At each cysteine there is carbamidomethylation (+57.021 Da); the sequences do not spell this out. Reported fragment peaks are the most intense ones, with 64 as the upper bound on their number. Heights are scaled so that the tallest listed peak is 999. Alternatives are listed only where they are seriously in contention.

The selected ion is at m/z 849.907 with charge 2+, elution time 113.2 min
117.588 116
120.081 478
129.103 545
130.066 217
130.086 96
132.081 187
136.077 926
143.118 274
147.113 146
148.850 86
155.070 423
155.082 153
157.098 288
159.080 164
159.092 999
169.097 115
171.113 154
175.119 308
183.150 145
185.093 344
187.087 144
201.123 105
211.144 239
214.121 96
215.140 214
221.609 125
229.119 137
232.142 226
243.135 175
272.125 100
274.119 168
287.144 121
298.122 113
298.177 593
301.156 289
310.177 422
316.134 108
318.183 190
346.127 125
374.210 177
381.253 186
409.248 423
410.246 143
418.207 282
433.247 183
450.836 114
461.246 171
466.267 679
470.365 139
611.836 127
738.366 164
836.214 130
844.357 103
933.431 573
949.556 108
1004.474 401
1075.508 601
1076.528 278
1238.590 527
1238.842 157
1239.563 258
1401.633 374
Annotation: 136.077 Y immonium, 1075.508 y(11)+, 298.177 b(3)+, 933.431 y(9)+, 1004.474 y(10)+, 1401.633 y(13)+, 185.093 b(2)+, 175.119 y(1)+, 157.098 a(2)+, 418.207 y(4)+, 232.142 y(2)+, 433.247 a(4)+, 374.210 internal PIY, 461.246 b(4)+
Assignment: SPIYYAAGSIEEGEGR
Assignment confidence: 99%
Mods: none; Explained intensity: 34%; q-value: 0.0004; Measured neutral mass: 1697.799 Da; Order not shown by the fragments: S1-P2, G8-E12, G13-E14

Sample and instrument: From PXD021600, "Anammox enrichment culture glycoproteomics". The study covers Candidatus Kuenenia stuttgartensis and Candidatus Brocadia sapporoensis. Sample conditions: material: enrichment culture biomass. Enzyme: trypsin. Note that the data were acquired on Q Exactive with HCD fragmentation.